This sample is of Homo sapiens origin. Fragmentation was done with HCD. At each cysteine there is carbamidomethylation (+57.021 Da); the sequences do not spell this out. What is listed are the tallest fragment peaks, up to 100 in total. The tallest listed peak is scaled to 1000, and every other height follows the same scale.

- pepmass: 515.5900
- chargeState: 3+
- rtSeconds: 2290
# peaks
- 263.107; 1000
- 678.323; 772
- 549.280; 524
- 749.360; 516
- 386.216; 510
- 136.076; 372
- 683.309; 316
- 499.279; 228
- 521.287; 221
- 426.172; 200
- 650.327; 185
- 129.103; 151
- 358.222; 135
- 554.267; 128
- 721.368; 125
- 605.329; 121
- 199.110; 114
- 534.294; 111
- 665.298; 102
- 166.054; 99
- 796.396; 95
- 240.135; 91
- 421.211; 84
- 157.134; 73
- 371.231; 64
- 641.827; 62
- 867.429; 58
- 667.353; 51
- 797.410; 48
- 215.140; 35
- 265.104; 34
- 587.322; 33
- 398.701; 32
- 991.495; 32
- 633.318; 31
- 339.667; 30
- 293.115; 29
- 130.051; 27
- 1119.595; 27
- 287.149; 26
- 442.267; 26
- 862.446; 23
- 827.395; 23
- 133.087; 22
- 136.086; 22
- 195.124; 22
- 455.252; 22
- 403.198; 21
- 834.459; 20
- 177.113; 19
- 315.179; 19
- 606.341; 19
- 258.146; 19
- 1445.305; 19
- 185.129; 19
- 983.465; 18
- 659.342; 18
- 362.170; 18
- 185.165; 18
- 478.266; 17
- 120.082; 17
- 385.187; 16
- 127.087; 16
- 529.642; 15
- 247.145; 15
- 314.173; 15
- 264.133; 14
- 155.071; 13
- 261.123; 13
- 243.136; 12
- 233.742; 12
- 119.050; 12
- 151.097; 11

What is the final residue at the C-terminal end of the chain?
M = methionine.

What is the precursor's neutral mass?
A neutral mass of 1543.748 Da follows from (m/z − 1.00728) × 3.

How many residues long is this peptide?
A total of 13 residues.

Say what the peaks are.
imm Y 136.076 | internal AL-CO 157.134 | y1 166.054 | internal AL 185.129 | y2-CH4SO 199.110 | internal LE-CO 215.140 | internal EK-H2O 240.135 | internal LE 243.136 | internal EK 258.146 | internal YP 261.123 | y2 263.107 | internal YE 293.115 | internal EAL 314.173 | b3 315.179 | b6(2+) 339.667 | a4 358.222 | y3-CH4SO 362.170 | internal LEK 371.231 | b4 386.216 | y6(2+) 398.701 | internal EKY-H2O 403.198 | internal EKY 421.211 | y3 426.172 | internal ALEK 442.267 | a5 521.287 | internal LEKY 534.294 | b5 549.280 | y4 554.267 | b11-NH3(2+) 633.318 | b11(2+) 641.827 | a6 650.327 | y5-H2O 665.298 | b6 678.323 | y5 683.309 | a7 721.368 | b7 749.360 | y6 796.396 | b8 862.446 | y7 867.429 | b9 991.495

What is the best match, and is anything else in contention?
1. RASAYEALEKYPM[Oxidation] [0.90]

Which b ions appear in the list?
b3, b4, b5, b6, b7, b8, b9 and b11.

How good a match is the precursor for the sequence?
Theoretical m/z = 515.5853, thus error = +9.1 ppm.

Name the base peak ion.
The m/z 263.107 peak is y2, meaning the last 2 residues (PM), charge 1+.